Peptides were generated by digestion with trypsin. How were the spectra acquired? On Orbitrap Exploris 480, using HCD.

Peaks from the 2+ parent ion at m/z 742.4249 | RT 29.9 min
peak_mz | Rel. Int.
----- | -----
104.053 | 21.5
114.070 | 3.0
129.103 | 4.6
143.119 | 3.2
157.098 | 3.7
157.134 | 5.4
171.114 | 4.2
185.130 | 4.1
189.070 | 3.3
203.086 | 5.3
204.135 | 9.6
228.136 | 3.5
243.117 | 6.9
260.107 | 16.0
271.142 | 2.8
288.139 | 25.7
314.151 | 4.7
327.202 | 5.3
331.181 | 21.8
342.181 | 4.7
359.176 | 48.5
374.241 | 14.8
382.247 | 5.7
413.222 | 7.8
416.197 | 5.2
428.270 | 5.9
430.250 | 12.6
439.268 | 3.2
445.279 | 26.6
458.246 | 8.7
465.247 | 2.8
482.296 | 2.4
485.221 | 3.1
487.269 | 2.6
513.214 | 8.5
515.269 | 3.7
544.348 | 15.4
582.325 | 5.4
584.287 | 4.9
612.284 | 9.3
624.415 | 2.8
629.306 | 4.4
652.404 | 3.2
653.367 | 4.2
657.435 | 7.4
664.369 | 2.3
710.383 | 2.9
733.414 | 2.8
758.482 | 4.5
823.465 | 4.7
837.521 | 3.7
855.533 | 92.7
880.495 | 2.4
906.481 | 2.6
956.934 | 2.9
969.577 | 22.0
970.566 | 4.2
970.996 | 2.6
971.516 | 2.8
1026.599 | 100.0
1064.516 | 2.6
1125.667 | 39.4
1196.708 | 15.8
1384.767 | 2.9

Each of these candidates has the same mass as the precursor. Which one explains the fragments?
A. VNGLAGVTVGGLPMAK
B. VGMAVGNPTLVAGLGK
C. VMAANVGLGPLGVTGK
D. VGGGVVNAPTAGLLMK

Candidate B, VGMAVGNPTLVAGLGK. Per candidate, the matched b and y ions number 2 for A, 19 for B, 2 for C and 5 for D.

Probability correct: 99%
Peak labels: y2 (204.135); y4 (374.241); y5 (445.279); y6 (544.348); y7 (657.435); y8 (758.482); y9 (855.533); y9^2 (428.270); y10 (969.577); y11 (1026.599); y12 (1125.667); y13 (1196.708); y15 (1384.767); b2 (157.098); b3 (288.139); b4 (359.176); b5 (458.246); b6 (515.269); b7 (629.306); y9-H2O (837.521); b7-NH3 (612.284); a2 (129.103); a4 (331.181); a5 (430.250); a6 (487.269); precursor-H2O^2 (733.414); AV-CO internal (143.119); AV internal (171.114); GM internal (189.070); MA internal (203.086); AVG internal (228.136); GMA internal (260.107); VGN internal (271.142); AVGN internal (342.181); PTLVA internal (482.296); immonium M (104.053)